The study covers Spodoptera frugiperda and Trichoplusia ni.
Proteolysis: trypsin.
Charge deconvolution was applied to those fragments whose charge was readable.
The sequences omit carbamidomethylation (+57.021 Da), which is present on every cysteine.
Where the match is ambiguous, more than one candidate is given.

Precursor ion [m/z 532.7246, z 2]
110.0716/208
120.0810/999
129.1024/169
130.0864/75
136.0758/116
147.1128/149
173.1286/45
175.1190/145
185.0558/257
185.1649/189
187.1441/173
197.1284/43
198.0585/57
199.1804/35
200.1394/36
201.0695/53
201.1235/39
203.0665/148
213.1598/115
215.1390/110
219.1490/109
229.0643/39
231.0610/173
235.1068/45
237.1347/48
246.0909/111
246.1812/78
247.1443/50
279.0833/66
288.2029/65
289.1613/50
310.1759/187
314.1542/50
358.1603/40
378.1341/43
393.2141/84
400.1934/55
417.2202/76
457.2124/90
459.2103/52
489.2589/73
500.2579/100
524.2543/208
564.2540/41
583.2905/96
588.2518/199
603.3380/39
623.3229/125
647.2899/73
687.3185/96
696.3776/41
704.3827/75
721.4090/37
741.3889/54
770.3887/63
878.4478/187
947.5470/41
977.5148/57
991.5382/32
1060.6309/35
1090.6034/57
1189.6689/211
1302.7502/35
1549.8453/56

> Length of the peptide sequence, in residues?
8 residues long.

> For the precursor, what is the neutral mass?
Applying (m/z − 1.00728) × 2 yields 1063.435 Da.

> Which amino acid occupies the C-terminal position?
K, that is, lysine.

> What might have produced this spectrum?
DDFVMM(ox)YK
Estimated probability: 95%

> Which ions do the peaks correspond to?
| m/z | ion |
|---|---|
| 147.1128 | y1 +K |
| 310.1759 | y2 +Y |
| 457.2124 | y3 +M(ox) |
| 588.2518 | y4 +M |
| 687.3185 | y5 +V |
| 231.0610 | b2 +DD |
| 129.1024 | y1-H2O |
| 130.0864 | y1-NH3 |
| 393.2141 | y3-CH4SO |
| 524.2543 | y4-CH4SO |
| 623.3229 | y5-CH4SO |
| 770.3887 | y6-CH4SO |
| 203.0665 | a2 |
| 120.0810 | F immonium |
| 136.0758 | Y immonium |

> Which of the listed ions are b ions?
b2.